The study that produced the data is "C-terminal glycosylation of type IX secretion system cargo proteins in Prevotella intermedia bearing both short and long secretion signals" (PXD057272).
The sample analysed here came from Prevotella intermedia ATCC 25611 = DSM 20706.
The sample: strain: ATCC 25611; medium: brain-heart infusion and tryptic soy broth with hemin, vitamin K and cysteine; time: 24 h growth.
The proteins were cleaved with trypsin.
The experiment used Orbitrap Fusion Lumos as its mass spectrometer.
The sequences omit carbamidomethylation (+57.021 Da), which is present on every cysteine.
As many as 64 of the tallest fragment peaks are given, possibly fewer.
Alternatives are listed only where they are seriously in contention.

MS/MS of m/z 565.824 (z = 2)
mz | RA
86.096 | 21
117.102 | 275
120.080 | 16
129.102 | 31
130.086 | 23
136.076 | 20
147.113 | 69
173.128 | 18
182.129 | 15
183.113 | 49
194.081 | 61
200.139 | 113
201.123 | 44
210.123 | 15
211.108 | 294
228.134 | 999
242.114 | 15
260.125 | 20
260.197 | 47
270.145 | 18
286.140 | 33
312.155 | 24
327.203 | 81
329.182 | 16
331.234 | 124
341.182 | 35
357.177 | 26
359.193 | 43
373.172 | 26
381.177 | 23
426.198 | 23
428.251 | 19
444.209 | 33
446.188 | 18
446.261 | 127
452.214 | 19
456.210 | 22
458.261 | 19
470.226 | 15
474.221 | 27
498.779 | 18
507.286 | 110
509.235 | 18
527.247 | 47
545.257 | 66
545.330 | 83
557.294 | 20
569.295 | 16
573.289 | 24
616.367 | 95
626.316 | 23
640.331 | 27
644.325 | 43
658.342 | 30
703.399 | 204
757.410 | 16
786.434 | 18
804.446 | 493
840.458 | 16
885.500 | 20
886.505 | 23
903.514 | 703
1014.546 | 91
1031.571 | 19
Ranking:
- VQVTSAVDALK, confident, 99%
Mods: none; Formula: C49H87N13O17; Matched intensity: 80%; Bond coverage: 10 of 10; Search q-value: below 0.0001; Precursor neutral mass: 1129.633 Da; Order not fixed by the main ion series: none
Peak annotations: 147.113: y1 +K; 260.197: y2 +L; 331.234: y3 +A; 446.261: y4 +D; 545.330: y5 +V; 616.367: y6 +A; 703.399: y7 +S; 804.446: y8 +T; 903.514: y9 +V; 1031.571: y10 +Q; 228.134: b2 +VQ; 327.203: b3 +V; 428.251: b4 +T; 129.102: y1-H2O; 130.086: y1-NH3; 786.434: y8-H2O; 885.500: y9-H2O; 1014.546: y10-NH3; 507.286: y10-H2O(2+); 210.123: b2-H2O; 211.108: b2-NH3; 569.295: b6-NH3; 200.139: a2; 173.128: int. VT-CO; 183.113: int. VT-H2O; 201.123: int. VT; 242.114: int. TSA-H2O; 260.125: int. TSA; 286.140: int. AVD; 329.182: int. QVT; 357.177: int. AVDA; 359.193: int. VTSA; 373.172: int. SAVD; 86.096: immonium L/I